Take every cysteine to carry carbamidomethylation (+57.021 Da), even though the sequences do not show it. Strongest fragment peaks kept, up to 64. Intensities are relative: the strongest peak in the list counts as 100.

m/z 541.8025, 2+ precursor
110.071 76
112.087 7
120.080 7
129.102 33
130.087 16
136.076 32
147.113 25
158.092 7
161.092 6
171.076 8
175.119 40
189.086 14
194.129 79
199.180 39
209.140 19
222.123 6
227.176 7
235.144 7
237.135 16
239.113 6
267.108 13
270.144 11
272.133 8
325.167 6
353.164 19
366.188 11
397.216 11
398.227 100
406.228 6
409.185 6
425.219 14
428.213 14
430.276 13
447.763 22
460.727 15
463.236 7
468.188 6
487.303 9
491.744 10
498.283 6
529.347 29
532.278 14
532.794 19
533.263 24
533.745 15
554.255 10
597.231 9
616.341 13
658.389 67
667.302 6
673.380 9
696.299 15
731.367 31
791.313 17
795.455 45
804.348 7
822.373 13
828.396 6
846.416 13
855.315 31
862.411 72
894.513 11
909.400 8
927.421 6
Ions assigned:
175.119 y1 +R
430.276 y4 +IAA
529.347 y5 +V
658.389 y6 +E
795.455 y7 +H
398.227 y7²⁺
894.513 y8 +V
447.763 y8²⁺
498.283 y9²⁺ +T
189.086 b2 +ST
425.219 b4 +VH
554.255 b5 +E
158.092 y1-NH3
171.076 b2-H2O
270.144 b3-H2O
161.092 a2
397.216 a4
532.794 prec-H2O²⁺
110.071 immonium H
112.087 immonium R-NH3
Top candidate: STVHEVIAAR, probability 0.99
PTMs: none
Elemental formula: C46H79N15O15
Calculated mass: 1081.5880 Da
Share of listed intensity explained: 41%
Bonds covered: 7 of 9
Measured neutral mass: 1081.590 Da
Peptide ends: one end was not made by the enzyme
Order taken from the database: I7-A9

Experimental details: Origin (species): Scophthalmus maximus. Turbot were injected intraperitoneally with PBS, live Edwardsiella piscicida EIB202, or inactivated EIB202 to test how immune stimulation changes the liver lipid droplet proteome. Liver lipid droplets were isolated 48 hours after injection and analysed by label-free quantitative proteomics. Recorded for this sample: material: liver lipid droplets; time: 48 hours post-injection; treatment: PBS injection (control). Digestion was done with trypsin. Peptides were fragmented with HCD and the spectra were recorded on Q Exactive HF.